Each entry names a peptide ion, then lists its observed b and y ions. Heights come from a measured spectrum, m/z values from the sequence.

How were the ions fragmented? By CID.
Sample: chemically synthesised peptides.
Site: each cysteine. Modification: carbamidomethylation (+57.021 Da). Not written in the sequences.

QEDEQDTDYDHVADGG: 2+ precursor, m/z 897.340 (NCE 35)
258.108 4 b2
319.125 4 y4
373.135 6 b3
418.193 4 y5
474.688 4 y9 2+
502.178 9 b4
555.252 21 y6
630.237 11 b5
646.755 11 y12 2+
670.279 40 y7
688.747 10 b11 2+
711.276 13 y13 2+
738.281 15 b12 2+
745.263 16 b6
768.790 9 y14 2+
773.800 50 b13 2+
831.314 100 b14 2+
833.342 93 y8
846.311 10 b7
859.824 54 b15 2+
948.369 45 y9
961.338 17 b8
1049.417 63 y10
1124.401 9 b9
1164.444 62 y11
1239.428 7 b10
1292.503 15 y12
1376.487 4 b11
1421.545 7 y13
1475.556 7 b12
1536.572 17 y14
1546.593 4 b13

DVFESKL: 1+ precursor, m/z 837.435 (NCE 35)
260.197 15 y2
347.229 59 y3
362.171 38 b3
476.271 23 y4
491.214 71 b4
578.246 100 b5
623.340 66 y5
706.341 17 b6
722.408 59 y6

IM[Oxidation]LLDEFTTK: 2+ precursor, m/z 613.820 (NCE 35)
248.160 2 y2
261.127 24 b2
349.208 4 y3
374.211 23 b3
483.761 1 y8 2+
487.295 7 b4
496.277 7 y4
557.278 21 y9 2+
602.322 5 b5
625.319 9 y5
731.364 2 b6
740.346 34 y6
853.430 40 y7
878.433 2 b7
966.514 100 y8
979.480 3 b8
1080.528 1 b9
1113.550 5 y9

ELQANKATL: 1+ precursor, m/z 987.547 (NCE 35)
371.193 4 b3
432.282 12 y4
442.230 7 b4
546.325 9 y5
556.273 12 b5
617.362 10 y6
684.367 18 b6
745.420 8 y7
755.405 100 b7
856.452 63 b8
858.504 8 y8

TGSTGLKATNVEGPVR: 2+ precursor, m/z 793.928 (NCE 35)
371.240 3 y3
404.178 1 b5
428.262 37 y4
436.235 1 y8 2+
471.754 2 y9 2+
517.262 5 b6
535.801 9 y10 2+
557.304 15 y5
592.343 2 y11 2+
608.812 2 b13 2+
620.854 9 y12 2+
645.357 7 b7
656.373 9 y6
657.338 3 b14 2+
671.378 14 y13 2+
706.873 2 b15 2+
714.894 15 y14 2+
716.394 16 b8
743.405 7 y15 2+
770.416 18 y7
817.441 6 b9
871.463 48 y8
931.484 3 b10
942.500 100 y9
1030.553 5 b11
1070.595 56 y10
1159.595 24 b12
1183.679 6 y11
1216.617 3 b13
1240.701 9 y12
1341.749 1 y13
1412.738 6 b15